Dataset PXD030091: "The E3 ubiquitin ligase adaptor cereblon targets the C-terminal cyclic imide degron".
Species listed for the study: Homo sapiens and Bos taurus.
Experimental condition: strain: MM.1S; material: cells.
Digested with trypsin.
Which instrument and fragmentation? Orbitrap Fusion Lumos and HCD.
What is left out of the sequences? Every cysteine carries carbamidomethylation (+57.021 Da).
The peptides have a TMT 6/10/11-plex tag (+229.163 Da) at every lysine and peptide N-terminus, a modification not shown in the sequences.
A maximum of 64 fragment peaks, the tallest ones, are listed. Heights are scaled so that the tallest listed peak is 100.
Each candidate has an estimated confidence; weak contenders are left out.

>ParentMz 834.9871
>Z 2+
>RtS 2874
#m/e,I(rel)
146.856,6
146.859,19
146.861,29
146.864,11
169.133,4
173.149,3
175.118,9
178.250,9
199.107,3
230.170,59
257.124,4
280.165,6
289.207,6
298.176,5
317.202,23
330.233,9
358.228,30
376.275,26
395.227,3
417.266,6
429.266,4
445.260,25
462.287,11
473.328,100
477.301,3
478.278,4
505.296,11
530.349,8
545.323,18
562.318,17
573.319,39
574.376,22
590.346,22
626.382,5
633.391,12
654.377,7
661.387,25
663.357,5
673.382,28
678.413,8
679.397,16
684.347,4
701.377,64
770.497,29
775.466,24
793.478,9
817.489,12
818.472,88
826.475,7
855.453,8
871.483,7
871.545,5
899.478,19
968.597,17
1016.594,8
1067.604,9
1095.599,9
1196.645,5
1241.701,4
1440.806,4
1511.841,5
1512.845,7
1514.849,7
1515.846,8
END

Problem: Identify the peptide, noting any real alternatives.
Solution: SQQQPTPVTPK - very strong

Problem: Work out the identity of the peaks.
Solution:
- 199.11: internal PT
- 230.17: whole tag
- 257.12: internal QQ
- 280.17: internal TPV-H2O
- 289.21: a(1)
- 298.18: internal TPV
- 317.20: b(1)
- 376.28: y(1)
- 395.23: internal PTPV
- 417.27: a(2)
- 445.26: b(2)
- 473.33: y(2)
- 545.32: a(3)
- 573.32: b(3)
- 574.38: y(3)
- 673.38: a(4)
- 684.35: b(4)-NH3
- 701.38: b(4)
- 770.50: y(5)
- 826.48: p-NH3^2+
- 871.48: a(6)
- 871.55: y(6)
- 899.48: b(6)
- 968.60: y(7)
- 1067.60: a(8)
- 1095.60: b(8)
- 1196.65: b(9)